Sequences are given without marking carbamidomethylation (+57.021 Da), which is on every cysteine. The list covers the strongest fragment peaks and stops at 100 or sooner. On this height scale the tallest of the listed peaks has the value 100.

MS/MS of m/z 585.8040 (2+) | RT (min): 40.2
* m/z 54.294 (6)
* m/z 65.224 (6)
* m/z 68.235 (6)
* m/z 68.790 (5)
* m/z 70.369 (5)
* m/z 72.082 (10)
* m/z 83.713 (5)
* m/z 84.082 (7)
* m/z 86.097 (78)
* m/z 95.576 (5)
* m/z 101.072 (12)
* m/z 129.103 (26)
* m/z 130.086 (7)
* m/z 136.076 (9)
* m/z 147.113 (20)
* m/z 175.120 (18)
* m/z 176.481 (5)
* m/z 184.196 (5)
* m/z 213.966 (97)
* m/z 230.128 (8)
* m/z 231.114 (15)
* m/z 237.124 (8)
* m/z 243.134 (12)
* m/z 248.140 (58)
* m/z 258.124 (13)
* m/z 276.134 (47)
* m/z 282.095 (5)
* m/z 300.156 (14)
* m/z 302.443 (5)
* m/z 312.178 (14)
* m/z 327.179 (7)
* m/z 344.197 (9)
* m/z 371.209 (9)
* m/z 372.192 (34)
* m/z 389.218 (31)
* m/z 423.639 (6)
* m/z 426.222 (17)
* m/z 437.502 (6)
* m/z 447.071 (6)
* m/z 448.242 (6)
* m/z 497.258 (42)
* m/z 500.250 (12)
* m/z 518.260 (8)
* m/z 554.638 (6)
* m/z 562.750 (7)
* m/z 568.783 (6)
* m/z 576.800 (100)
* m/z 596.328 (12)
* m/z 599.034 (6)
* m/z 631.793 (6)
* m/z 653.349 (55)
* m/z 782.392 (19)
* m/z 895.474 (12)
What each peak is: 175.120 = y1 +R | 312.178 = y2 +H | 426.222 = y3 +N | 497.258 = y4 +A | 596.328 = y5 +V | 653.349 = y6 +G | 327.179 = y6²⁺ | 782.392 = y7 +E | 895.474 = y8 +L | 448.242 = y8²⁺ | 276.134 = b2 +QF | 389.218 = b3 +L | 518.260 = b4 +E | 258.124 = b2-H2O | 371.209 = b3-H2O | 372.192 = b3-NH3 | 500.250 = b4-H2O | 101.072 = a1 | 248.140 = a2 | 576.800 = p-H2O²⁺ | 243.134 = internal-LE | 300.156 = internal-LEG | 72.082 = imm V | 86.097 = imm L/I
Likeliest peptide: QFLEGVANHR
Chance of being right: 0.99
Close rivals: n/a
Theoretical neutral mass: 1169.5942 Da | Bonds covered: 8 of 9 | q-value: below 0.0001 | Taxon: Cryptococcus neoformans | Precursor neutral mass: 1169.593 Da | Order not shown by the fragments: Q1-F2

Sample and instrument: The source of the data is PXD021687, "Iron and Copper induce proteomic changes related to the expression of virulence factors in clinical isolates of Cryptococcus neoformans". The specimen is from Cryptococcus neoformans VNI. Recorded for this sample: strain: clinical isolate 2807 (VNI); material: cytoplasmic protein extract of yeast cells; medium: minimal medium. Protease for the digest: trypsin. These spectra were measured on Q Exactive HF.